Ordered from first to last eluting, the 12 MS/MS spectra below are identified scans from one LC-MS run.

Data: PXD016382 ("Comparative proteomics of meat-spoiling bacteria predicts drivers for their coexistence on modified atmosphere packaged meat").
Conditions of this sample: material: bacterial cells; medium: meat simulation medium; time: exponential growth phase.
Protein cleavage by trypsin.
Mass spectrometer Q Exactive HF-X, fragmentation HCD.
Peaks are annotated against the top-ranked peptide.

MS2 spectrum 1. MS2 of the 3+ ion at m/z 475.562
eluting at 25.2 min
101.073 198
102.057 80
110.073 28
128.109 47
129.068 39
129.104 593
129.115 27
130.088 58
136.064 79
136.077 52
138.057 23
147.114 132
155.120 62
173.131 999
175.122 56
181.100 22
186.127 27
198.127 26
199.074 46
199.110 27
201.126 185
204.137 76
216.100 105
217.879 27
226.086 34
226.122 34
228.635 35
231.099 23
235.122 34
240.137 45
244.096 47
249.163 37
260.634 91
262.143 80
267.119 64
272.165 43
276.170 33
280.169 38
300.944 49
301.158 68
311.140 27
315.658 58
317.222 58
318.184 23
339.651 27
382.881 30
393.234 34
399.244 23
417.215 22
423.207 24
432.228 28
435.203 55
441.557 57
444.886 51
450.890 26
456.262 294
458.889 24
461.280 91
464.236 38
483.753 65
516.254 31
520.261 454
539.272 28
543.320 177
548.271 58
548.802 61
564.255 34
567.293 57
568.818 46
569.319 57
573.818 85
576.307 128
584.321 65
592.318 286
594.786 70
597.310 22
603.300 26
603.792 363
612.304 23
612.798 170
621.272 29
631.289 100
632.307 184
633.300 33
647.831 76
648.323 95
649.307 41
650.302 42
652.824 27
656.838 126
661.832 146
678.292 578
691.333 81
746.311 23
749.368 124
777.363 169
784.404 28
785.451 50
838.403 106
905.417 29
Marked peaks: y1 +R at 175.122 | y2 +T at 276.170 | y3 +M(ox) at 423.207 | y4 +P at 520.261 | y4^2 at 260.634 | y5 +Q at 648.323 | b3 +RYD at 435.203 | b4 +E at 564.255 | b5 +G at 621.272 | b5^2 at 311.140 | b6 +G at 678.292 | b6^2 at 339.651 | b7 +V at 777.363 | b8 +Q at 905.417 | y4-64 at 456.262 | y4-64^2 at 228.635 | y5-64 at 584.321 | y5-17 at 631.289 | y5-18^2 at 315.658 | a1 at 129.115 | a6 at 650.302 | a7 at 749.368 | internal EGG-18 at 226.086 | internal EGG at 244.096 | imm(Q) at 101.073 | imm(E) at 102.057 | imm(Y) at 136.077
Peptide call: RYDEGGVQPM(ox)TR (0.99)
Intensity explained: 31% | Precursor neutral mass: 1423.664 Da

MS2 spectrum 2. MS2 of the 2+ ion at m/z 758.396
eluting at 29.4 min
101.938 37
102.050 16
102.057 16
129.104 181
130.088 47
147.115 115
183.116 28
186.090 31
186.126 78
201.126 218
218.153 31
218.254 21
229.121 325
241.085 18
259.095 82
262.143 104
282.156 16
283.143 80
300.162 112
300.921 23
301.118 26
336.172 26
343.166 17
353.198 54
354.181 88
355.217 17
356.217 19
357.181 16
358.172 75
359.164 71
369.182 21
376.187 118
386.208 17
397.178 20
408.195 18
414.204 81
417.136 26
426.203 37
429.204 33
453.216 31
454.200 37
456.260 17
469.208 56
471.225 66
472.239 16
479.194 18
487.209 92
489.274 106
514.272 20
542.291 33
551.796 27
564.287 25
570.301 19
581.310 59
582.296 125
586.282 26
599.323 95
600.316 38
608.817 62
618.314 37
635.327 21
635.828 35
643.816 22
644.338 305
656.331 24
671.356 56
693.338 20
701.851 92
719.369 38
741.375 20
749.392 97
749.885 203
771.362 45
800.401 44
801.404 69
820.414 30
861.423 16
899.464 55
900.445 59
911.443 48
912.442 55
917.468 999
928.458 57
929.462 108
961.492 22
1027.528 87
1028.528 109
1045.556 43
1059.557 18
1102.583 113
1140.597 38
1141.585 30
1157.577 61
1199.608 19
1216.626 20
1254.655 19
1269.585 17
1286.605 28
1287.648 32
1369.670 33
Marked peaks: y1 +K at 147.115 | y2 +D at 262.143 | y3 +N at 376.187 | y4 +L at 489.274 | y5 +E at 618.314 | y6 +T at 719.369 | y7 +T at 820.414 | y8 +P at 917.468 | y9 +K at 1045.556 | y10 +G at 1102.583 | y10^2 at 551.796 | y11 +N at 1216.626 | y11^2 at 608.817 | y12^2 +A at 644.338 | y13^2 +D at 701.851 | b2 +LD at 229.121 | b3 +A at 300.162 | b4 +N at 414.204 | b5 +G at 471.225 | b6 +K at 599.323 | b10 at 1027.528 | b11 +L at 1140.597 | b12 +N at 1254.655 | b13 +D at 1369.670 | y1-18 at 129.104 | y1-17 at 130.088 | y3-18 at 358.172 | y3-17 at 359.164 | y4-17 at 472.239 | y8-18 at 899.464 | y8-17 at 900.445 | y9-17 at 1028.528 | y9-18^2 at 514.272 | y11-17 at 1199.608 | y12-18^2 at 635.327 | y12-17^2 at 635.828 | y13-17^2 at 693.338 | b4-17 at 397.178 | b5-18 at 453.216 | b5-17 at 454.200 | b6-18 at 581.310 | b6-17 at 582.296 | a2 at 201.126 | a4 at 386.208 | parent-18^2 at 749.392 | parent-17^2 at 749.885 | internal AN at 186.090 | internal GK at 186.126 | internal DAN at 301.118 | internal LND at 343.166 | internal ELN at 357.181 | internal PTTE at 429.204 | internal PTTEL at 542.291 | internal PTTELN at 656.331 | imm(E) at 102.057
Peptide call: LDANGKPTTELNDK (0.99)
Intensity explained: 74% | Precursor neutral mass: 1514.777 Da
Probably mixed in: DLEEVQETNTHAK, charge 2, m/z 757.37; its peaks: y2 at 218.153 | y4 at 456.260 | b4 at 487.209 | b5 at 586.282 | y6 at 671.356 | y7 at 800.401 | y8 at 928.458

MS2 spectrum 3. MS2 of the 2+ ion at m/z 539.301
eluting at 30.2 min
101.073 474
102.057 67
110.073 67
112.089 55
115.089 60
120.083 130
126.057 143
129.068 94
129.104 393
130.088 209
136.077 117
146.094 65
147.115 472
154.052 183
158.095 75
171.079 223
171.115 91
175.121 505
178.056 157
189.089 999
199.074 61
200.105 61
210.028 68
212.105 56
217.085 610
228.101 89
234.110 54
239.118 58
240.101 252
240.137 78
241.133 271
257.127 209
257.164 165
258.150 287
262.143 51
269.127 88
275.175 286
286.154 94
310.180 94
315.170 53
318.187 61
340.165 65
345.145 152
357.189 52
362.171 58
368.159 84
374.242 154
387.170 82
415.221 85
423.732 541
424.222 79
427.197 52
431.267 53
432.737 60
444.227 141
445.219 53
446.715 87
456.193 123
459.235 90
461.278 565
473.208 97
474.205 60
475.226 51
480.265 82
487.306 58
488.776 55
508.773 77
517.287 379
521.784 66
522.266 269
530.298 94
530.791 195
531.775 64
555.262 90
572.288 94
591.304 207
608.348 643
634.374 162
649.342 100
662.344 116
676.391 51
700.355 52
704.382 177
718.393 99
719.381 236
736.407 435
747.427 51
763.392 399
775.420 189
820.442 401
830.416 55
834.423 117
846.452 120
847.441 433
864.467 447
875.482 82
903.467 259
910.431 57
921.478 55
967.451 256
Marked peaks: y1 +R at 175.121 | y4 +LAQ at 487.306 | y5 +F at 634.374 | y7 +GE at 820.442 | y8^2 +R at 488.776 | b4 at 444.227 | b6 +FL at 704.382 | b7 +A at 775.420 | y1-17 at 158.095 | y2-17 at 286.154 | y3-17 at 357.189 | y8-17^2 at 480.265 | b2-17 at 241.133 | b4-17 at 427.197 | a6 at 676.391 | a7 at 747.427 | parent-18^2 at 530.298 | parent-17^2 at 530.791 | imm(Q) at 101.073 | imm(E) at 102.057 | imm(R-17) at 112.089 | imm(F) at 120.083
Peptide call: TRGEFLAQR (0.99)
Intensity explained: 20% | Precursor neutral mass: 1076.587 Da

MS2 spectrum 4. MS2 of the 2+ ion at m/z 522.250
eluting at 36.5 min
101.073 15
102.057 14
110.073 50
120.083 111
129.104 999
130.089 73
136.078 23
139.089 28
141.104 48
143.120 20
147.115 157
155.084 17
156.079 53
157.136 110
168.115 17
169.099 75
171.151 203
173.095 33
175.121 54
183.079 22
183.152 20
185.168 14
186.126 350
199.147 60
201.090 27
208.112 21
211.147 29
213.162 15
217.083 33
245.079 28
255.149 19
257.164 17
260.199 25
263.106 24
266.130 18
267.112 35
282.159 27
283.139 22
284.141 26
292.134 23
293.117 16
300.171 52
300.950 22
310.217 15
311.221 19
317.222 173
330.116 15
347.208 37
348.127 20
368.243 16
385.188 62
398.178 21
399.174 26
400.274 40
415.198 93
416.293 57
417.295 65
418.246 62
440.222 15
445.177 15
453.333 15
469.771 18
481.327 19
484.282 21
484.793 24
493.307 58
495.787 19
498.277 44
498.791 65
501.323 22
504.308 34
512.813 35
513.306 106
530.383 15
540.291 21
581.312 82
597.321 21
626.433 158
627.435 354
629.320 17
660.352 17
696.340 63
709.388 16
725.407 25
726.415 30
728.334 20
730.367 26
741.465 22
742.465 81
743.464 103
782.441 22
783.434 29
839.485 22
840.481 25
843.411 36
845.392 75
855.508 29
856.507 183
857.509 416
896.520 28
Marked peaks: y1 +R at 175.121 | y3 +TA at 347.208 | y4 +A at 418.246 | y5 +Y at 581.312 | y6 +D at 696.340 | y7 +F at 843.411 | b2 +EA at 201.090 | b2-18 at 183.079 | b4-18 at 445.177 | a1 at 102.057 | a2 at 173.095 | imm(F) at 120.083 | imm(Y) at 136.078
Peptide call: EAFDYATAR (0.90)
Intensity explained: 9% | Precursor neutral mass: 1042.485 Da
Probably mixed in: GKNDPLVGLK, charge 2, m/z 520.82; its peaks: y1 at 147.115 | b2 at 186.126 | y2 at 260.199 | b3 at 300.171 | y3 at 317.222 | b4 at 415.198 | y4 at 416.293 | y6 at 626.433 | y7 at 741.465 | y8 at 855.508

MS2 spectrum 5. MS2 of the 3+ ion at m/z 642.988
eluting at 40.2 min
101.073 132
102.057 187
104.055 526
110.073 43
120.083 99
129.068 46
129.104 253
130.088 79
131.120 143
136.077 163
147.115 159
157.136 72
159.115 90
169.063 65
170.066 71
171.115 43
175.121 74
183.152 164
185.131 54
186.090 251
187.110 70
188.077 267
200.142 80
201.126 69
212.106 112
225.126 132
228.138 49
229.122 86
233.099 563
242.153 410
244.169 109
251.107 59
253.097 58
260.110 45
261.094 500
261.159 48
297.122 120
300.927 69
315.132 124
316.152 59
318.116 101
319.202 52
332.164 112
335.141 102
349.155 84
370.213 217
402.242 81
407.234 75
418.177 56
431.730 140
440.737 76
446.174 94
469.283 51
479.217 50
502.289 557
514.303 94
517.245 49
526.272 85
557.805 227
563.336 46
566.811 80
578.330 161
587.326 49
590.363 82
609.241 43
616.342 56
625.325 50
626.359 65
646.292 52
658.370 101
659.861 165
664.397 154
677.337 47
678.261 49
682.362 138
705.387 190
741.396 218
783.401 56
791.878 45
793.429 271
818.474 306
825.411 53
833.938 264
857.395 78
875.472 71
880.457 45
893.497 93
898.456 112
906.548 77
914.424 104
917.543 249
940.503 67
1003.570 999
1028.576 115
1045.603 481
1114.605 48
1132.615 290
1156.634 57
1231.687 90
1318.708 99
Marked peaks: y1 +K at 147.115 | y3 +PY at 407.234 | y4 +R at 563.336 | y6 +ET at 793.429 | y8 +PI at 1003.570 | y8^2 at 502.289 | y9 +E at 1132.615 | y9^2 at 566.811 | y10 +V at 1231.687 | y10^2 at 616.342 | y11 +S at 1318.708 | y11^2 at 659.861 | y12^2 +Y at 741.396 | y14^2 +GQ at 833.938 | y15^2 +E at 898.456 | b2 +ME at 261.094 | b3 +G at 318.116 | b4 +Q at 446.174 | b5 +Y at 609.241 | y1-18 at 129.104 | y1-17 at 130.088 | y9-18 at 1114.605 | y9-18^2 at 557.805 | b6-18 at 678.261 | a2 at 233.099 | internal SV-28 at 159.115 | internal GQ at 186.090 | internal SV at 187.110 | internal VE-28 at 201.126 | internal VE at 229.122 | internal YS at 251.107 | internal EGQ-18 at 297.122 | internal EGQ at 315.132 | internal SVE at 316.152 | internal GQY at 349.155 | internal YSVE at 479.217 | imm(Q) at 101.073 | imm(E) at 102.057 | imm(M) at 104.055 | imm(Y) at 136.077
Peptide call: MEGQYSVEPIETRPYK (0.99)
Intensity explained: 54% | Precursor neutral mass: 1925.942 Da
Probably mixed in: IQQVIDATVATK, charge 2, m/z 643.88; its peaks: b2 at 242.153 | y3 at 319.202 | b3 at 370.213 | b4 at 469.283 | y7 at 705.387 | y8 at 818.474 | y9 at 917.543 | y10 at 1045.603

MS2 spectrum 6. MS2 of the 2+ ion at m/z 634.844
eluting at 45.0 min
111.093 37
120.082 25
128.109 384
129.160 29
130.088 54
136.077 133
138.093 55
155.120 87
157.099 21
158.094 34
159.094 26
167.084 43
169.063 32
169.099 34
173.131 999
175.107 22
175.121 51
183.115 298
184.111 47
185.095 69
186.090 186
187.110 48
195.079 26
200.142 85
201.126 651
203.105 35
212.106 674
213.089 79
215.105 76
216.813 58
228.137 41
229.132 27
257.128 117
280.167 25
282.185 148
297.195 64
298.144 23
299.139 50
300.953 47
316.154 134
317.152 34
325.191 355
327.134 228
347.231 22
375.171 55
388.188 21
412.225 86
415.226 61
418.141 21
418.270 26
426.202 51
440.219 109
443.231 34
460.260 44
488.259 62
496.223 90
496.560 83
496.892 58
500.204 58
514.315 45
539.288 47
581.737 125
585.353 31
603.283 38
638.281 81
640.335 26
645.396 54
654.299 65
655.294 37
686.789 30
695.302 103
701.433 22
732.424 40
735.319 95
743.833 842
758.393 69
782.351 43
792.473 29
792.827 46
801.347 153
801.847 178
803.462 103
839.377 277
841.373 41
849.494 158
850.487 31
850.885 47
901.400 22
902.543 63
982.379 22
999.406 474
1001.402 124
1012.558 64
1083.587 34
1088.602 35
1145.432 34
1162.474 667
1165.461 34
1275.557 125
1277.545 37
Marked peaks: y3 +TVK at 347.231 | y4 +A at 418.270 | y7 +GAV at 645.396 | y8 +F at 792.473 | y9 +G at 849.494 | y10 +Y at 1012.558 | y11 +A at 1083.587 | b2 +AN at 186.090 | b3 +A at 257.128 | y1-17 at 130.088 | b2-17 at 169.063 | b8-17 at 735.319 | a2 at 158.094 | a3 at 229.132 | imm(F) at 120.082 | imm(Y) at 136.077
Peptide call: ANAYGFGAVATVK (0.90)
Intensity explained: 10% | Precursor neutral mass: 1267.673 Da
Probably mixed in: TTNAPDNTWVAFAPNKR, charge 3, m/z 635.00; its peaks: y1 at 175.121 | b2 at 203.105 | b3 at 317.152 | b4 at 388.188 | y4 at 514.315 | y5 at 585.353 | y6 at 732.424 | y7 at 803.462

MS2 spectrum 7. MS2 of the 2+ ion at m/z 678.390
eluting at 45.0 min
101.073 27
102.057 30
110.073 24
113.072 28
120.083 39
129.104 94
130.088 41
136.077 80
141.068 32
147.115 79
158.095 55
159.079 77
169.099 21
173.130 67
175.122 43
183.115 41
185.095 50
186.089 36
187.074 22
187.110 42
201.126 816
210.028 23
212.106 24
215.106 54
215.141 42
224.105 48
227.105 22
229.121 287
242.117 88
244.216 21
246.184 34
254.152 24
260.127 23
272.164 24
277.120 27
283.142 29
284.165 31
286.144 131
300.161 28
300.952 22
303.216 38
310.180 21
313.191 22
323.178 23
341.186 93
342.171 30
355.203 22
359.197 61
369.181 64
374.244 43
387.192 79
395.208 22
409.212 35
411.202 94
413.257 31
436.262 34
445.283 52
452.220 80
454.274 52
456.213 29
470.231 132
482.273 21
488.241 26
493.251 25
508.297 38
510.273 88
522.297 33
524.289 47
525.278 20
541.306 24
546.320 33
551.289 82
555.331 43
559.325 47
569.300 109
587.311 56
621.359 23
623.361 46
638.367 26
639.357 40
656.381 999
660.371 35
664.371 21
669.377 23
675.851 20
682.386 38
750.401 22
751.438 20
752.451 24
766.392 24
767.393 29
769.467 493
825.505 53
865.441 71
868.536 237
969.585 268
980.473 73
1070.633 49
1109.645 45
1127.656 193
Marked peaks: y1 +K at 147.115 | y2 +V at 246.184 | y3 +Q at 374.244 | y4 +A at 445.283 | y5 +N at 559.325 | y6 +P at 656.381 | y7 +L at 769.467 | y8 +V at 868.536 | y9 +T at 969.585 | y10 +T at 1070.633 | y11 +G at 1127.656 | b2 +DI at 229.121 | b3 +G at 286.144 | b4 +T at 387.192 | b5 +T at 488.241 | b6 +V at 587.311 | y1-18 at 129.104 | y1-17 at 130.088 | y6-17 at 639.357 | y11-18 at 1109.645 | y11-18^2 at 555.331 | b4-18 at 369.181 | b5-18 at 470.231 | b6-18 at 569.300 | b7-18 at 682.386 | a2 at 201.126 | a4 at 359.197 | parent-18^2 at 669.377 | internal GT-18 at 141.068 | internal NA-28 at 158.095 | internal GT at 159.079 | internal NA at 186.089 | internal PN at 212.106 | internal GTT-18 at 242.117 | internal IGT-18 at 254.152 | internal GTT at 260.127 | internal IGT at 272.164 | internal PNA at 283.142 | internal PNAQ at 411.202 | internal PNAQV at 510.273 | imm(Q) at 101.073
Peptide call: DIGTTVLPNAQVK (0.99)
Intensity explained: 71% | Precursor neutral mass: 1354.765 Da

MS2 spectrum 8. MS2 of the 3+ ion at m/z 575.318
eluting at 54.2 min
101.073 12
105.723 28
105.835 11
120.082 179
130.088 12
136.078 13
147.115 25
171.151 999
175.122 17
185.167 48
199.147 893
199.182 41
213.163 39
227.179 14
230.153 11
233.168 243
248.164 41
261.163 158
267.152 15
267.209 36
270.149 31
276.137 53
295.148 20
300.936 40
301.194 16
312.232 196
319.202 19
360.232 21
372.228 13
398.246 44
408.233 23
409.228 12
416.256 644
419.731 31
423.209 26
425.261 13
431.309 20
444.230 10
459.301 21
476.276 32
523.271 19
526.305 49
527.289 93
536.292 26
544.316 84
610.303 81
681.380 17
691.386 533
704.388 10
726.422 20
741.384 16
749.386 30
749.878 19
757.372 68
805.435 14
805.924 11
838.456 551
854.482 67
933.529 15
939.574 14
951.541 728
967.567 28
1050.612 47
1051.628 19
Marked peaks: y1 +R at 175.122 | y3 +FS at 409.228 | y4 +N at 523.271 | y5 +S at 610.303 | y6 +F at 757.372 | y12^2 at 749.386 | y13^2 +L at 805.924 | b2 +LL at 227.179 | b6 at 726.422 | b7 +Q at 854.482 | b8 +L at 967.567 | a2 at 199.182 | a8 at 939.574 | imm(Q) at 101.073 | imm(F) at 120.082
Peptide call: LLLRDDQLFSNFSR (0.90)
Intensity explained: 9% | Precursor neutral mass: 1722.932 Da
Probably mixed in: VVLFFQPATK, charge 2, m/z 575.34; its peaks: y1 at 147.115 | b2 at 199.147 | y2 at 248.164 | b3 at 312.232 | y3 at 319.202 | y4 at 416.256 | b4 at 459.301 | y5 at 544.316 | y6 at 691.386 | y7 at 838.456 | y8 at 951.541 | y9 at 1050.612

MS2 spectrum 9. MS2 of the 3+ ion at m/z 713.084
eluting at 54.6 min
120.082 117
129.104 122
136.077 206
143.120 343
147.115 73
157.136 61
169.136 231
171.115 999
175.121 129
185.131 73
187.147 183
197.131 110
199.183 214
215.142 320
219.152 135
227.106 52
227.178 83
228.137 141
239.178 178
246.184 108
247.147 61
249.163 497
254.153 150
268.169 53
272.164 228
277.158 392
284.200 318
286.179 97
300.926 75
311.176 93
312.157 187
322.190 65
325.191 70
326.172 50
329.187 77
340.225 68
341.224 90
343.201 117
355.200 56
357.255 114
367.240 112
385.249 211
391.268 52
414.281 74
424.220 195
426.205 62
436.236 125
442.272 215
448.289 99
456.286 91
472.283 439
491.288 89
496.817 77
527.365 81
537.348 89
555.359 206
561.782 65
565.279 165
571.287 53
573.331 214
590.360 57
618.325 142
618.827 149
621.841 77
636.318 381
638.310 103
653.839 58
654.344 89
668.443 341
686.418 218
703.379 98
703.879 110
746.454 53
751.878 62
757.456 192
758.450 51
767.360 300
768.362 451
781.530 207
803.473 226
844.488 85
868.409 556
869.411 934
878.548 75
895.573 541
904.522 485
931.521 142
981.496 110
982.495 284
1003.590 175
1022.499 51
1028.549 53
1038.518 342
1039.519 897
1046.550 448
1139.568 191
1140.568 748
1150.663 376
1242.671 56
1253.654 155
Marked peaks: y1 +K at 147.115 | y2 +V at 246.184 | y4 +PE at 472.283 | y5 +T at 573.331 | y6 +I at 686.418 | y7 +A at 757.456 | y8 +S at 844.488 | y9 +S at 931.521 | y10 +D at 1046.550 | y12 +PV at 1242.671 | y12^2 at 621.841 | b3 +KVD at 343.201 | b4 +V at 442.272 | b5 +L at 555.359 | b6 +I at 668.443 | b7 +I at 781.530 | b7^2 at 391.268 | b8 +N at 895.573 | b8^2 at 448.289 | b9^2 +P at 496.817 | y1-18 at 129.104 | b3-18 at 325.191 | b3-17 at 326.172 | b5-18 at 537.348 | b8-17 at 878.548 | a5 at 527.365 | internal SAI-18 at 254.153 | internal AIT-18 at 268.169 | internal SAI at 272.164 | internal AIT at 286.179 | internal NPV at 311.176 | internal PVD at 312.157 | internal IIN at 341.224 | internal NPVD at 426.205
Peptide call: KVDVLIINPVDSSAITPEVK (0.99)
Intensity explained: 27% | Precursor neutral mass: 2136.230 Da
Probably mixed in: VALTGLTMAENFR, charge 2, m/z 711.88; its peaks: b2 at 171.115 | y1 at 175.121 | b3 at 284.200 | y2 at 322.190 | b4 at 385.249 | y3 at 436.236 | y4 at 565.279 | y5 at 636.318 | y6 at 767.360 | y7 at 868.409 | y8 at 981.496 | y9 at 1038.518 | y10 at 1139.568

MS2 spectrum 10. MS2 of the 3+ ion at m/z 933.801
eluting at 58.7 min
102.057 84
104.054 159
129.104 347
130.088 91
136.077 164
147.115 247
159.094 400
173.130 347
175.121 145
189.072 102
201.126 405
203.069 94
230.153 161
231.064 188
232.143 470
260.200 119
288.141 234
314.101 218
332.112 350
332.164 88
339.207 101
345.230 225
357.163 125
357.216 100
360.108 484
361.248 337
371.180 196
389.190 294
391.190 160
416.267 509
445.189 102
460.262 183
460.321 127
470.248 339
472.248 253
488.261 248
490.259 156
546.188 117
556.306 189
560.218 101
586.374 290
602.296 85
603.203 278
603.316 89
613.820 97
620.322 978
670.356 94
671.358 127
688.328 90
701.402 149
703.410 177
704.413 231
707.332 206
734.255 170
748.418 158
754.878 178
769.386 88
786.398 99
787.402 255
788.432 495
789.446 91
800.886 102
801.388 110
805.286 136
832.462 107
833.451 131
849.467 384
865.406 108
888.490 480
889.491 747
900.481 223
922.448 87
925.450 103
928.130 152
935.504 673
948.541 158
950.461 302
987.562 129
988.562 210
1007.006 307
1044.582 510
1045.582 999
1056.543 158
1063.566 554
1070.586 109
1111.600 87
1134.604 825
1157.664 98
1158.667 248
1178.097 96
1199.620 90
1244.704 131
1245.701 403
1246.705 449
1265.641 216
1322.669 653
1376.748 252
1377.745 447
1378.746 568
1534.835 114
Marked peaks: y1 +R at 175.121 | y5 at 620.322 | y6 +K at 748.418 | y7 +T at 849.467 | y8 +V at 948.541 | y9 +Y at 1111.600 | y9^2 at 556.306 | y10^2 +D at 613.820 | y14^2 at 800.886 | y15^2 +E at 865.406 | y17^2 +GL at 950.461 | y18^2 +L at 1007.006 | y19^2 +V at 1056.543 | y21^2 +DK at 1178.097 | b2 +DS at 203.069 | b3 +E at 332.112 | b5 +ID at 560.218 | b6 +K at 688.328 | b7 +V at 787.402 | b8 +L at 900.481 | b10 +GL at 1070.586 | b11 +E at 1199.620 | b3-18 at 314.101 | b7-18 at 769.386 | b9-18^2 at 470.248 | parent-17^3 at 928.130 | internal PFS at 332.164 | internal IDK at 357.216 | internal KPFS at 460.262 | imm(E) at 102.057 | imm(M) at 104.054 | imm(Y) at 136.077 | y14^2 iso1 at 801.388
Peptide call: DSEIDKVLGLEMGADDYVTKPFSNR (0.99)
Intensity explained: 25% | Precursor neutral mass: 2798.381 Da
Probably mixed in: DDEWGMAQFSDGIALGR, charge 2, m/z 934.43; its peaks: b2 at 231.064 | y2 at 232.143 | y3 at 345.230 | b3 at 360.108 | y4 at 416.267 | b4 at 546.188 | y6 at 586.374 | y7 at 701.402 | b6 at 734.255 | y8 at 788.432 | b7 at 805.286 | y9 at 935.504 | y10 at 1063.566 | y11 at 1134.604 | y12 at 1265.641 | y13 at 1322.669

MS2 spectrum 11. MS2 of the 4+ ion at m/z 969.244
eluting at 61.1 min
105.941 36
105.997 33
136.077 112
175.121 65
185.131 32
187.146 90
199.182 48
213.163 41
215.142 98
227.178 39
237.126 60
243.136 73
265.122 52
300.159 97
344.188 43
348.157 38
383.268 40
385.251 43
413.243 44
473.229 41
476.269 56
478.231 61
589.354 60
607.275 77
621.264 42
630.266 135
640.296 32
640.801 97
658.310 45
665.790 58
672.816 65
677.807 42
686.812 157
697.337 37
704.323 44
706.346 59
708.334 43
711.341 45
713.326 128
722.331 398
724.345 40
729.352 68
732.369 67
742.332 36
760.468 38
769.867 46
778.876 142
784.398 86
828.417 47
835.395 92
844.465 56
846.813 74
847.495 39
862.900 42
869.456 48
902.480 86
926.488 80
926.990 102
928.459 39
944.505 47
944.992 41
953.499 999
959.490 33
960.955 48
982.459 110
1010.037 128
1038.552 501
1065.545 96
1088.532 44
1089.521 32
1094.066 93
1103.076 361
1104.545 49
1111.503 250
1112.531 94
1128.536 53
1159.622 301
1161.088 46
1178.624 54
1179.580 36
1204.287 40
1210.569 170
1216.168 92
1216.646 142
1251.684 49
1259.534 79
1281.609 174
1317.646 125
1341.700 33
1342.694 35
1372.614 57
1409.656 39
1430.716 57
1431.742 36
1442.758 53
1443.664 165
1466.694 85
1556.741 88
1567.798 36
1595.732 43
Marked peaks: y1 +R at 175.121 | y7 at 844.465 | y8 +D at 959.490 | y9 +E at 1088.532 | y11 +TQ at 1317.646 | y12 +I at 1430.716 | y13 +H at 1567.798 | y13^2 at 784.398 | y15^2 +GL at 869.456 | y17^2 +PA at 953.499 | y18^2 +I at 1010.037 | y19^2 +G at 1038.552 | y20^2 +E at 1103.076 | y21^2 +I at 1159.622 | y22^2 +I at 1216.168 | y23^2 +A at 1251.684 | b2 +YT at 265.122 | b12 at 1259.534 | b12^2 at 630.266 | b13 +I at 1372.614 | b13^2 at 686.812 | b14 +A at 1443.664 | b14^2 at 722.331 | b15 +I at 1556.741 | b15^2 at 778.876 | b18^2 +IEG at 928.459 | y5-18^2 at 300.159 | y17-18^2 at 944.505 | y17-17^2 at 944.992 | y20-18^2 at 1094.066 | b3-18 at 348.157 | b12-18^2 at 621.264 | b13-18^2 at 677.807 | b14-18^2 at 713.326 | b15-18^2 at 769.867 | a2 at 237.126 | internal IA at 185.131 | internal II-28 at 199.182 | internal II at 227.178 | internal EI at 243.136 | internal IIEG at 413.243 | internal PAGLH at 476.269 | internal PAGLHI at 589.354 | imm(Y) at 136.077
Peptide call: YTTAGESHGPEEIAIIEGIPAGLHITQEDINEELAR (0.90)
Intensity explained: 60% | Precursor neutral mass: 3872.947 Da
Probably mixed in: TLEEGQAVEFEVETSDR, charge 2, m/z 969.95; its peaks: b2 at 215.142 | b3 at 344.188 | b4 at 473.229 | y4 at 478.231 | y5 at 607.275 | b6 at 658.310 | y6 at 706.346 | b7 at 729.352 | b8 at 828.417 | y7 at 835.395 | y8 at 982.459 | y9 at 1111.503 | y10 at 1210.569 | y11 at 1281.609 | y13 at 1466.694 | y14 at 1595.732

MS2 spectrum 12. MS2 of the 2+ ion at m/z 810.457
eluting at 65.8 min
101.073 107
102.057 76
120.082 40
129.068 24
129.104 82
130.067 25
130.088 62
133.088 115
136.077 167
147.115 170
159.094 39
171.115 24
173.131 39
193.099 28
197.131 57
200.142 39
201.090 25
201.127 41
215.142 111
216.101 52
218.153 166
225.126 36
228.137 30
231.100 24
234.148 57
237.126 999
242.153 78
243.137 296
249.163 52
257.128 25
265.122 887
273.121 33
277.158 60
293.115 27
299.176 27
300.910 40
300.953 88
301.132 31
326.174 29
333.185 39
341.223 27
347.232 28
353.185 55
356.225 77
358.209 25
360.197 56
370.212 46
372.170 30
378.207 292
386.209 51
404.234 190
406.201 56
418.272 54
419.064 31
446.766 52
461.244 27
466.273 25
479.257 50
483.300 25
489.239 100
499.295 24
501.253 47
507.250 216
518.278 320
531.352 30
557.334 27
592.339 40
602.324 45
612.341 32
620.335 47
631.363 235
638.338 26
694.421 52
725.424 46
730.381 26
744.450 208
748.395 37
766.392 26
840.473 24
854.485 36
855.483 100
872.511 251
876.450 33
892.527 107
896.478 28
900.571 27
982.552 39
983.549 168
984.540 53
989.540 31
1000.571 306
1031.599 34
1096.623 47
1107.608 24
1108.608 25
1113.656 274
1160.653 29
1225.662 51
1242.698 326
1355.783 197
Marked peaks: y1 +K at 147.115 | y2 +A at 218.153 | y3 +W at 404.234 | y4 +N at 518.278 | y5 +L at 631.363 | y6 +L at 744.450 | y7 +Q at 872.511 | y8 +Q at 1000.571 | y9 +L at 1113.656 | y9^2 at 557.334 | y10 +E at 1242.698 | y11 +L at 1355.783 | b2 +TY at 265.122 | b3 +L at 378.207 | b4 +E at 507.250 | b5 +L at 620.335 | b6 +Q at 748.395 | b7 +Q at 876.450 | b8 +L at 989.540 | y1-18 at 129.104 | y1-17 at 130.088 | y2-18 at 200.142 | y2-17 at 201.127 | y4-17 at 501.253 | y7-17 at 855.483 | y8-17 at 983.549 | y9-17 at 1096.623 | y10-17 at 1225.662 | b3-18 at 360.197 | b4-18 at 489.239 | b5-18 at 602.324 | b6-18 at 730.381 | a2 at 237.126 | a4 at 479.257 | a5 at 592.339 | internal LE-28 at 215.142 | internal LE-18 at 225.126 | internal LN at 228.137 | internal LQ at 242.153 | internal LE at 243.137 | internal YL-28 at 249.163 | internal QQ at 257.128 | internal YL at 277.158 | internal NW at 301.132 | internal LLN at 341.223 | internal LEL at 356.225 | internal LQQ at 370.212 | internal NWA at 372.170 | internal YLE at 406.201 | internal LQQL at 483.300 | imm(Q) at 101.073 | imm(E) at 102.057 | imm(Y) at 136.077 | imm(W) at 159.094
Peptide call: TYLELQQLLNWAK (0.99)
Intensity explained: 81% | Precursor neutral mass: 1618.899 Da